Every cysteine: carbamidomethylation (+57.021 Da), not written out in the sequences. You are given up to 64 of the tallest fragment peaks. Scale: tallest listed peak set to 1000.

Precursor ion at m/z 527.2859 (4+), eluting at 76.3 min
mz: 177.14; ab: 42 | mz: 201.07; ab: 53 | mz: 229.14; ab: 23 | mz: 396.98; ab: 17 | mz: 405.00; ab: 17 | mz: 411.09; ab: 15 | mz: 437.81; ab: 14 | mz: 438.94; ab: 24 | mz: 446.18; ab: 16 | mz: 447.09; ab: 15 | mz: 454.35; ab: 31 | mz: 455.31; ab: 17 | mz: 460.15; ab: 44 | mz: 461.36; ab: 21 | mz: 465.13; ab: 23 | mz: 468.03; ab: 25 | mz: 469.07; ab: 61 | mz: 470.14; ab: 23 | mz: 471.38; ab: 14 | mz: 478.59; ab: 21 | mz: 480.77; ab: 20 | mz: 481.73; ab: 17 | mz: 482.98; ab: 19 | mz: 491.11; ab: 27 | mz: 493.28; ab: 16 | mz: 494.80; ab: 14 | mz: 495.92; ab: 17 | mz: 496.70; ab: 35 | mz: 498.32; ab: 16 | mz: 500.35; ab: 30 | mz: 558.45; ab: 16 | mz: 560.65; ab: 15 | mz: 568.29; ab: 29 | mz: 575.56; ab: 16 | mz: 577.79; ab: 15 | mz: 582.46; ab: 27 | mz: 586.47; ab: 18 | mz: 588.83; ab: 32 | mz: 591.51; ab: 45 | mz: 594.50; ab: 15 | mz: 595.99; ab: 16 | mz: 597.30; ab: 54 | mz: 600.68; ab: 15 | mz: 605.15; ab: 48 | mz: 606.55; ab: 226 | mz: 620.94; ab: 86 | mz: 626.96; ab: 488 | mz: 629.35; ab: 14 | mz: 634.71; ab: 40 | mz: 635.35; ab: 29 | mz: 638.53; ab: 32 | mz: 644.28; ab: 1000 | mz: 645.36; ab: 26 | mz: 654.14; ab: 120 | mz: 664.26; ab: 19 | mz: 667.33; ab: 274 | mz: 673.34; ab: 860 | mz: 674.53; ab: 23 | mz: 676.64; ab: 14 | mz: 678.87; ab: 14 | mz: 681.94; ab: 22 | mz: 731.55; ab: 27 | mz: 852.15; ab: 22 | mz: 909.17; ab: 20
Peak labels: 177.14: y2, 229.14: b2, 606.55: b17+++, 626.96: y18+++, 644.28: b18+++, 667.33: b19-H2O+++ or b19-NH3+++, 681.94: b13++, 909.17: b17++
Putative IDs:
- DIDGSKAYAKALEQRGIISA [secure]
PTMs: none; Monoisotopic mass: 2105.1117 Da; Error: +1.3 ppm; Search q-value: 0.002; Protein: Probable argininosuccinate lyase (argx, P50514); Species: Schizosaccharomyces pombe

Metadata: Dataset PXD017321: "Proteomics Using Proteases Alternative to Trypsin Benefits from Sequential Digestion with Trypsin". Source organism: Schizosaccharomyces pombe OY26. Experimental condition: strain: oy26; material: whole cell lysate; extract: in-gel digest with AspN. The peptides come from proteins digested with Asp-N. Tandem mass spectra were obtained on LTQ Orbitrap Elite by means of CID fragmentation. Fragment tolerance: 0.5 m/z.